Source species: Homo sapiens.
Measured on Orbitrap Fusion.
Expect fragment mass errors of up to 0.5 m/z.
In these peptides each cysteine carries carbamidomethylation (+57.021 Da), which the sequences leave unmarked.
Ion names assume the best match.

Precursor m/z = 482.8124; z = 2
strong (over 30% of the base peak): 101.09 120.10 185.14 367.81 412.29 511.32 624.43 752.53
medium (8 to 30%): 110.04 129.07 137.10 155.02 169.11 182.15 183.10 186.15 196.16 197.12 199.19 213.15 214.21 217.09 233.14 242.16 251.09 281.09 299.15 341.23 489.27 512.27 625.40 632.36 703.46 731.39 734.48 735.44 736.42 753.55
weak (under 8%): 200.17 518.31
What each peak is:
- y1 or a2, 185.14
- b2, 213.15
- y2-H2O, 281.09
- y2, 299.15
- b3, 341.23
- y3, 412.29
- y4, 511.32
- y4 13C, 512.27
- y5, 624.43
- y5 13C, 625.40
- y6-H2O, 734.48
- y6-NH3, 735.44
- y6, 752.53
- y6 13C, 753.55
Call: VIQIVINR(+10), probability 0.99
Modified residues: a heavy SILAC label on R8; Chemical formula: C37[13C]6H79N9[15N]4O11; Precursor neutral mass: 963.610 Da